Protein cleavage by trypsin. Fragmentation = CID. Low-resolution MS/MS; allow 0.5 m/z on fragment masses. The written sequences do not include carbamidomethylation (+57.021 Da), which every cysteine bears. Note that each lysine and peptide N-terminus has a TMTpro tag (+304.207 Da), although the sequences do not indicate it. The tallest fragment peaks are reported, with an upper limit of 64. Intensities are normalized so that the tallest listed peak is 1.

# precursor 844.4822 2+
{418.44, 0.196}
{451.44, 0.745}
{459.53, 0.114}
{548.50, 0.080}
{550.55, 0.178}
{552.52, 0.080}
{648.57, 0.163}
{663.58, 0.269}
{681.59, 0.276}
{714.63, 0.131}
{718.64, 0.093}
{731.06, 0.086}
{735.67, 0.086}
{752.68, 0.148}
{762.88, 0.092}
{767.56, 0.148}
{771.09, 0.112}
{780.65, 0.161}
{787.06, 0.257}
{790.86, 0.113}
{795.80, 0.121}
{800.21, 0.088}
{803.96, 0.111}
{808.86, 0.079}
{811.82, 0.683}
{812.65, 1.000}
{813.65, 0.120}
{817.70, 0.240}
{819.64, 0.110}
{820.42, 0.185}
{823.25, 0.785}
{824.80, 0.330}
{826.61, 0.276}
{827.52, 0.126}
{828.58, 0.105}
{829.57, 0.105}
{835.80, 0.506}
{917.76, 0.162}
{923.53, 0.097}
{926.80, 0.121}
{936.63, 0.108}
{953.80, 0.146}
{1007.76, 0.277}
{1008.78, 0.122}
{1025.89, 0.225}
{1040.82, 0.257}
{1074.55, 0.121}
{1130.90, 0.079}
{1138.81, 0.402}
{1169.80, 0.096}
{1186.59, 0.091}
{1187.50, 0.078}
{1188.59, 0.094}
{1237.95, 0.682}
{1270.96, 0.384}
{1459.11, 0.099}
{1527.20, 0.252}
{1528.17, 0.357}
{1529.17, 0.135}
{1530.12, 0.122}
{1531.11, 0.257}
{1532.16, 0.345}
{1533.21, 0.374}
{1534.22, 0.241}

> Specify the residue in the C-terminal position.
Lysine, written K.

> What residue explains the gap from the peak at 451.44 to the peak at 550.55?
The gap is 99.11, which matches valine (V), residue mass 99.07.

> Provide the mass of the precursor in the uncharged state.
The value is 1686.950 Da, the product of (m/z − 1.00728) and 2.

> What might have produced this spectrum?
LTESNSAMVK
Chance of being right: 99%
Could also be: none

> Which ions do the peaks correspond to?
418.44 b1; 451.44 y1; 550.55 y2; 648.57 b3; 663.58 y3-H2O; 681.59 y3; 735.67 b4; 752.68 y4; 835.80 parent-H2O^2+; 936.63 b6; 953.80 y6; 1007.76 b7; 1008.78 b7 M+1; 1040.82 y7; 1138.81 b8; 1169.80 y8; 1237.95 b9; 1270.96 y9

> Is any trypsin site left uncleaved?
Missed cleavages: none.

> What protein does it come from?
Nuclear receptor corepressor 2 (NCOR2, Q9Y618), residues 2272 to 2281.